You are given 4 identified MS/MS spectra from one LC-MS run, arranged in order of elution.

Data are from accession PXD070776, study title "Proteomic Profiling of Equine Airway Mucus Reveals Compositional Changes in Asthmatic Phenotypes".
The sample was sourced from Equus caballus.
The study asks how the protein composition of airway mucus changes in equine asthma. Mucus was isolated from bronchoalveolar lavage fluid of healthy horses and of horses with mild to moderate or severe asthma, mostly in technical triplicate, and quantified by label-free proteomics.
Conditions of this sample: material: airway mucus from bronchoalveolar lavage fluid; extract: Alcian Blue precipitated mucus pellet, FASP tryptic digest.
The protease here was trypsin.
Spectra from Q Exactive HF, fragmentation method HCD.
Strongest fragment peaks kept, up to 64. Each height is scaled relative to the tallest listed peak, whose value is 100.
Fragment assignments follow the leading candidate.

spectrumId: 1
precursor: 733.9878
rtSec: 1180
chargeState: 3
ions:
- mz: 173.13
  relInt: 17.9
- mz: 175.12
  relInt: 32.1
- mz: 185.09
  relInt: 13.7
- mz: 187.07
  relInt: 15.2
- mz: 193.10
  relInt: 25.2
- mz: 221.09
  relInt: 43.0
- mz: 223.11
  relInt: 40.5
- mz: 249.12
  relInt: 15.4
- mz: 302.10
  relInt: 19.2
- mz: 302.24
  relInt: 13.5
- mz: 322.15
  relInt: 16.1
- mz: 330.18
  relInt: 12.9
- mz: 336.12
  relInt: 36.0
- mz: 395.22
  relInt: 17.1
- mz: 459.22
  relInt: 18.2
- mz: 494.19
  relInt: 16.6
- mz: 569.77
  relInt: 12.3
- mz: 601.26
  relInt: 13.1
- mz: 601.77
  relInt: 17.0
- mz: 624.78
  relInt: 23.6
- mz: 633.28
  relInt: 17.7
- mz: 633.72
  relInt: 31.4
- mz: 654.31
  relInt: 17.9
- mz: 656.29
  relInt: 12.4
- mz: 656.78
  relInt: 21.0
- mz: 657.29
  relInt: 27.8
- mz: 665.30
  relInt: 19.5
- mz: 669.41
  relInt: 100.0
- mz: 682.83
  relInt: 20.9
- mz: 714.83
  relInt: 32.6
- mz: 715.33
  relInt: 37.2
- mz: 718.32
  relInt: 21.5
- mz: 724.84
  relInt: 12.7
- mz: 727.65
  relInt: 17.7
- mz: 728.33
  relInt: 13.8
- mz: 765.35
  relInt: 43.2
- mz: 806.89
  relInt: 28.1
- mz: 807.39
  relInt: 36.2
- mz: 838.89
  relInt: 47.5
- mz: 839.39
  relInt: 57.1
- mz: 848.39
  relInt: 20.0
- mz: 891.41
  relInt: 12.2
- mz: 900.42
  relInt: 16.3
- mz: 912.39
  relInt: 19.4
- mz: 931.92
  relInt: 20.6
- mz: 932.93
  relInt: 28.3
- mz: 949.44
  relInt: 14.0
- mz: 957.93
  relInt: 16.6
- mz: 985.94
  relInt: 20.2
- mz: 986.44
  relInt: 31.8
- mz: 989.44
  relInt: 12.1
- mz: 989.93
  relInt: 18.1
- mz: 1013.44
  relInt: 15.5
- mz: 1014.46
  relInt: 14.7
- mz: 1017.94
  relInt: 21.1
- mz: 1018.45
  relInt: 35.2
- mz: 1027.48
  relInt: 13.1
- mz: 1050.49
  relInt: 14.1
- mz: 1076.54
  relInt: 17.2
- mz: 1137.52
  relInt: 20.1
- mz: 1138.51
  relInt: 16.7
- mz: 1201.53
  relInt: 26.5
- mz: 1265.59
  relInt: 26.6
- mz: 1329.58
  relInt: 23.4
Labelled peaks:
y1+ +R	175.12
y2+ +M[Oxidation]	322.15
y3+ +H	459.22
y5+ +C[Carbamidomethyl]V	718.32
y7+ +GH	912.39
y8+ +T	1013.44
y10+ +ST	1201.53
y10++	601.26
y11+ +Q	1329.58
y11++	665.30
y12++ +V	714.83
y13++ +T	765.35
y14++ +F	838.89
y16++ +GE	931.92
y17++ +D	989.44
y18++ +G	1017.94
b2+ +YG	221.09
b3+ +D	336.12
y3-CH4SO+	395.22
y7-CH4SO+	848.39
y8-CH4SO+	949.44
y9-CH4SO+	1050.49
y10-CH4SO+	1137.52
y11-CH4SO+	1265.59
y11-H2O++	656.29
y11-NH3++	656.78
y12-CH4SO++	682.83
y14-CH4SO++	806.89
y18-CH4SO++	985.94
a2+	193.10
precursor-NH3+++	727.65
int DGE	302.10
y10++ M+1	601.77
y11-NH3++ M+1	657.29
y12++ M+1	715.33
y14-CH4SO++ M+1	807.39
y14++ M+1	839.39
y18-CH4SO++ M+1	986.44
y17++ M+1	989.93
y18++ M+1	1018.45
Ranked matches:
  YGDGEFTVQSTTGHC[Carbamidomethyl]VHM[Oxidation]R with an M+2 precursor (confidence 99%)
Modified residues: carbamidomethylation on C15 and oxidation on M18

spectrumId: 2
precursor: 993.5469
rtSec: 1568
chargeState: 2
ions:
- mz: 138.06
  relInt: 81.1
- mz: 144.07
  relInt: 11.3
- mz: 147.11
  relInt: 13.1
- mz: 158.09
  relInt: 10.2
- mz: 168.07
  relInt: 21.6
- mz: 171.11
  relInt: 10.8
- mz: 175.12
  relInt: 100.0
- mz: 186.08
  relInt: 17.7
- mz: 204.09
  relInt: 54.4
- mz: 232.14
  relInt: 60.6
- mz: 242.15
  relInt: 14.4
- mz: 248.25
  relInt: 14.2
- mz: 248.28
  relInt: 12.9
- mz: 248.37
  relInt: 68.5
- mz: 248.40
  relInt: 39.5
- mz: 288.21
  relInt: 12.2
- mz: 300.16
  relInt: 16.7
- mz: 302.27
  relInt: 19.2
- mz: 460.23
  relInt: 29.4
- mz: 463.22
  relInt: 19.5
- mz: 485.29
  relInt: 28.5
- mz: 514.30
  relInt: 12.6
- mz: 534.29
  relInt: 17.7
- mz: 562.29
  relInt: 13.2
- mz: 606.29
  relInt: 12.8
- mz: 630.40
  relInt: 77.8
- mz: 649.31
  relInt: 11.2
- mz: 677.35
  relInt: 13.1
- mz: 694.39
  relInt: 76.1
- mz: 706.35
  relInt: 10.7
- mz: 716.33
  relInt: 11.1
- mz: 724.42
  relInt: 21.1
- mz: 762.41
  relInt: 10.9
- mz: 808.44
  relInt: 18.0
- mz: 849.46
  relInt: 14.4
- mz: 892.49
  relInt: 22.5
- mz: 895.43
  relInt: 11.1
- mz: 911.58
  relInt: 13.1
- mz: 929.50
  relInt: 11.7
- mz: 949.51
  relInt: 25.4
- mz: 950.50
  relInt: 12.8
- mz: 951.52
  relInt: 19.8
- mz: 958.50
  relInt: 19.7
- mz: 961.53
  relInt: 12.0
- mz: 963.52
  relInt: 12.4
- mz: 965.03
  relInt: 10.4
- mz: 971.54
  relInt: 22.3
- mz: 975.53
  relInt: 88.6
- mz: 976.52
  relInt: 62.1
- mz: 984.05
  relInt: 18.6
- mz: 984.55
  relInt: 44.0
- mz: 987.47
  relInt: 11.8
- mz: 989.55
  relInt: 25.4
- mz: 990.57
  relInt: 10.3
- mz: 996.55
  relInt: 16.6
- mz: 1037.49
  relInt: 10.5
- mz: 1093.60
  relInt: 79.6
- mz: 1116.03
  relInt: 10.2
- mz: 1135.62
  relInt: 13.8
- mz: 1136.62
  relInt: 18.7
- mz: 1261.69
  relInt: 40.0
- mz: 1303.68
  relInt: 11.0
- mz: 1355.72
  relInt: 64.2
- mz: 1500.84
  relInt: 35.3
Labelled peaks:
y1+ +R	175.12
y2+ +L	288.21
y5+ +QLT	630.40
y9+	996.55
y12+ +PPA	1261.69
y15+ +PAA	1500.84
b2+ +LQ	242.15
b4+ +SR	485.29
b7+ +PAA	724.42
b10+ +PPA	989.55
b14+	1355.72
b17++ +QLT	849.46
y1-NH3+	158.09
b10-H2O+	971.54
precursor-H2O++	984.05
precursor-NH3++	984.55
Ranked matches:
  LQSRPAAPPAPGPDQLTLR with an M+1 precursor (confidence 85%)
  another sequence or form (confidence 15%)
Modified residues: none

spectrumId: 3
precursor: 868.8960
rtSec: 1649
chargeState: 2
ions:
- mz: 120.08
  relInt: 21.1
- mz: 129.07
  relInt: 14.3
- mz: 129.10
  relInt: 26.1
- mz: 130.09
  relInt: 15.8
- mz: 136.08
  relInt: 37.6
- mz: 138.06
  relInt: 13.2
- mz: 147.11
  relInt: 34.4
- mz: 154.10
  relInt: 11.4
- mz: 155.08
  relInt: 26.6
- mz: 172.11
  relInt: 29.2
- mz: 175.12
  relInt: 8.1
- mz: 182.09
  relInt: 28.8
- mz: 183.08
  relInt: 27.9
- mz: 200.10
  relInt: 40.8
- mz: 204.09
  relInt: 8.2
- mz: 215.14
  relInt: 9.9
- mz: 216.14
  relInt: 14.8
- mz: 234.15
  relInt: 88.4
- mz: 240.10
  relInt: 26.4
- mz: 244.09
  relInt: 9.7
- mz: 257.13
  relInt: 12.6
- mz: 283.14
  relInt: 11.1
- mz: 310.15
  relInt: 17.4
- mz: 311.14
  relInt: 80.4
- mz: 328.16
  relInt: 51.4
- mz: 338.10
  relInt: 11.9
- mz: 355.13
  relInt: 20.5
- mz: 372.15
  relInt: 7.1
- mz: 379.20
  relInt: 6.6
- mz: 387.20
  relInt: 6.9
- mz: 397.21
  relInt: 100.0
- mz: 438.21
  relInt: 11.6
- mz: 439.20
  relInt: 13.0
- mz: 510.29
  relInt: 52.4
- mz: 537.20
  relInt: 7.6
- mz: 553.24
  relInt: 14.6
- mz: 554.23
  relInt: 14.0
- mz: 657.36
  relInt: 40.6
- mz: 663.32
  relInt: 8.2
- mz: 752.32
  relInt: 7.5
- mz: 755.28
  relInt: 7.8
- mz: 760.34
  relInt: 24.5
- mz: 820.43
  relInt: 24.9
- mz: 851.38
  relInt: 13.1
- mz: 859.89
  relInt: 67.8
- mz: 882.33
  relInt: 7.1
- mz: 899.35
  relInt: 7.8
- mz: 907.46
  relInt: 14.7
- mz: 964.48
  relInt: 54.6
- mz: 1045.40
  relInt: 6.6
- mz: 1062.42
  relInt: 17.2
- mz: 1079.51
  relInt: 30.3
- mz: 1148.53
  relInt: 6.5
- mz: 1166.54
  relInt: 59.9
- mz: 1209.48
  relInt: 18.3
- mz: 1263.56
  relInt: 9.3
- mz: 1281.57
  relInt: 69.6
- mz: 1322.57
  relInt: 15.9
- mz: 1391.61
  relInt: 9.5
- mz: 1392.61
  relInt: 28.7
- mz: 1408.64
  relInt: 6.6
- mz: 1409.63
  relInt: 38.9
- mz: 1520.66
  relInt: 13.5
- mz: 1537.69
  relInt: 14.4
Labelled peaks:
y1+ +K	147.11
y2+ +S	234.15
y3+ +Y	397.21
y4+ +L	510.29
y5+ +F	657.36
y6+ +Y	820.43
y7+ +S	907.46
y8+ +G	964.48
y9+ +D	1079.51
y10+ +S	1166.54
y11+ +D	1281.57
y12+ +Q	1409.63
y13+ +Q	1537.69
b2+ +QA	200.10
b3+ +Q	328.16
y1-H2O+	129.10
y1-NH3+	130.09
y2-H2O+	216.14
y3-H2O+	379.20
y10-H2O+	1148.53
y11-H2O+	1263.56
y12-H2O+	1391.61
y12-NH3+	1392.61
y13-NH3+	1520.66
y13-H2O++	760.34
b2-H2O+	182.09
b2-NH3+	183.08
b3-H2O+	310.15
b3-NH3+	311.14
b4-H2O+	438.21
b4-NH3+	439.20
b5-H2O+	553.24
b5-NH3+	554.23
b9-H2O+	899.35
b10-H2O+	1062.42
b11-H2O+	1209.48
b12-H2O+	1322.57
a2+	172.11
precursor-H2O++	859.89
int QD	244.09
int QQ	257.13
int QQD	372.15
immonium F	120.08
immonium Y	136.08
Ranked matches:
  QAQQDSDGSYFLYSK (confidence 99%)
Modified residues: none

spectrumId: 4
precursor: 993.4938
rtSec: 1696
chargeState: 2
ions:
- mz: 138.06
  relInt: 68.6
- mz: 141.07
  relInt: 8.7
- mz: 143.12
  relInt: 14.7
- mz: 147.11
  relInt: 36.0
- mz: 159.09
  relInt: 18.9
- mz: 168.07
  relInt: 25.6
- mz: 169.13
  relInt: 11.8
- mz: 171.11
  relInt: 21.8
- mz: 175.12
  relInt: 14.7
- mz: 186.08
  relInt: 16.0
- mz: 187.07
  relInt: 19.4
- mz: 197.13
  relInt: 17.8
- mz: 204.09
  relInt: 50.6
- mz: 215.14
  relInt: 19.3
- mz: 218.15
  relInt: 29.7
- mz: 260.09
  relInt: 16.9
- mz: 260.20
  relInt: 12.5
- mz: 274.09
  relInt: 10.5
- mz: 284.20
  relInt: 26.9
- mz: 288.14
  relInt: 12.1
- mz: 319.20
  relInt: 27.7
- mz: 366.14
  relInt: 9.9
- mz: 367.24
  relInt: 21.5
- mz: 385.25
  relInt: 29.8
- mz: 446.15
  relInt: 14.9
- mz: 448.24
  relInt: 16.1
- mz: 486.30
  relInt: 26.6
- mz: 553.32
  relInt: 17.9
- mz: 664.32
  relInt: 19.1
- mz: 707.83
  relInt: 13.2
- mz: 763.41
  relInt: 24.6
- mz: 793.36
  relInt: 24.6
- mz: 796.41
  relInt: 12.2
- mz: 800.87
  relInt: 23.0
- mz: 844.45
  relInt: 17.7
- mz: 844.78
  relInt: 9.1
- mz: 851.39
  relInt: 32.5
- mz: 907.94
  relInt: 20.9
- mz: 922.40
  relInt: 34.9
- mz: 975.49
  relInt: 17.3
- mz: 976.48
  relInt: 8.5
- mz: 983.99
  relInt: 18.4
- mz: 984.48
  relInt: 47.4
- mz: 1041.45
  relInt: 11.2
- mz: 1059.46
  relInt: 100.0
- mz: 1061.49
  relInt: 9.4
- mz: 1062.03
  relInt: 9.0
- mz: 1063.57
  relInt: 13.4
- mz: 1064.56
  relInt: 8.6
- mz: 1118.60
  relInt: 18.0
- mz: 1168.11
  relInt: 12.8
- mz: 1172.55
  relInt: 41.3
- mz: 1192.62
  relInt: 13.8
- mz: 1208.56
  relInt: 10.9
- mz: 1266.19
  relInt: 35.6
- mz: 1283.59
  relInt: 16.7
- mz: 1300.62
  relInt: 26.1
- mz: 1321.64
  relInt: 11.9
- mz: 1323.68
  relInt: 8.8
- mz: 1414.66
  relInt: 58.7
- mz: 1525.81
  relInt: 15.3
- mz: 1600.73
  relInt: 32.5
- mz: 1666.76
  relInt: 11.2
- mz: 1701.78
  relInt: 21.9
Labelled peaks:
y1+ +K	147.11
y2+ +A	218.15
y3+ +T	319.20
y4+ +E	448.24
y6+ +SE	664.32
y7+ +E	793.36
y8+ +E	922.40
y9+ +H	1059.46
y10+ +I	1172.55
y11+ +Q	1300.62
y12+ +N	1414.66
y12++	707.83
y13+ +W	1600.73
y13++	800.87
y14+ +T	1701.78
y14++	851.39
y15++ +L	907.94
b2+ +GL	171.11
b3+ +L	284.20
b4+ +T	385.25
b9+	1063.57
b10+ +E	1192.62
b11+ +E	1321.64
b14+ +SEE	1666.76
y9-H2O+	1041.45
y11-NH3+	1283.59
b4-H2O+	367.24
b5-H2O+	553.32
b7-NH3+	796.41
a2+	143.12
precursor-H2O++	983.99
precursor-NH3++	984.48
int LT-H2O	197.13
int LT	215.14
int TW	288.14
immonium W	159.09
Ranked matches:
  GLLTWNQIHEESEETAK with an M+1 precursor (confidence 99%)
Modified residues: none